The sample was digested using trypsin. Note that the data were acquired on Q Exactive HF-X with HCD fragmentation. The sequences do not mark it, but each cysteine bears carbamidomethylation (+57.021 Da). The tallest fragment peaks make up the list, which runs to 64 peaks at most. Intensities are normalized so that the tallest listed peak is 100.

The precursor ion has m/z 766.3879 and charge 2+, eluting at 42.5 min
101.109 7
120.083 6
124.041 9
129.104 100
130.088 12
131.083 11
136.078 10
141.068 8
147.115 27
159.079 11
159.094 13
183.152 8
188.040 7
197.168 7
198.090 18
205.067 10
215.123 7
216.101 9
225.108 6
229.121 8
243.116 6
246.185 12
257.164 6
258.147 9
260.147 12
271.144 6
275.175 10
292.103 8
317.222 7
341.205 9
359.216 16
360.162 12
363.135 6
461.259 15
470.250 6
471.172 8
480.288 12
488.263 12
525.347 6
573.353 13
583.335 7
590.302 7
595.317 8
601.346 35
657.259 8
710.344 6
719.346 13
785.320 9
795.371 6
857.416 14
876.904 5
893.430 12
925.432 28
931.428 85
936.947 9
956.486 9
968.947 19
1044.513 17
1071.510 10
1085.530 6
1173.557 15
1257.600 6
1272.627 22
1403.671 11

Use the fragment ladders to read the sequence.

The neutral mass calculated from the precursor m/z 766.3879 and charge 2+ is 1530.761 Da.

y series, C-terminal residue first, counted from water plus a proton (19.018):
y1 147.115: +128.097 = K
y2 275.175: +128.060 = Q
y3 461.259: +186.084 = W
y4 590.302: +129.043 = E
y5 719.346: +129.044 = E
y7 931.428: +212.082 = a gap, perhaps D + P
y8 1044.513: +113.085 = L/I
y9 1173.557: +129.044 = E
y10 1272.627: +99.070 = V
y11 1403.671: +131.044 = M
Last y ion to whole peptide (MH+): 128.10 = K

b series, N-terminal residue first, counted from a proton (1.007):
b2 260.147: +259.140 = a gap, perhaps K + M
b3 359.216: +99.069 = V
b4 488.263: +129.047 = E
b5 601.346: +113.083 = L/I
b 1071.510: +470.164 = an unresolved gap
b 1257.600: +186.090 = W
Interval from the last b ion to the full peptide (MH+ less H2O): 256.16 = a gap, perhaps K + Q

Reading, N- to C-terminus: KMVEL(212.082 Da)EEWQK (unresolved stretches are given as masses). L is written for L/I.

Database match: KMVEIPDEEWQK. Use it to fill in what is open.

- PD: calculated 212.080, observed 212.082
Peptide mass: 1530.739 Da (calculated).

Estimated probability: 0.99
Interpreted peaks: 147.115 y1 | 275.175 y2 | 461.259 y3 | 590.302 y4 | 719.346 y5 | 931.428 y7 | 1044.513 y8 | 1173.557 y9 | 1272.627 y10 | 1403.671 y11 | 260.147 b2 | 359.216 b3 | 488.263 b4 | 601.346 b5 | 1071.510 b9 | 1257.600 b10 | 129.104 y1-18 | 130.088 y1-17 | 257.164 y2-18 | 258.147 y2-17 | 341.205 b3-18 | 470.250 b4-18 | 583.335 b5-18 | 101.109 a1 | 573.353 a5 | 229.121 int VE | 360.162 int MVE | 657.259 int PDEEW | 785.320 int PDEEWQ | 159.094 immonium W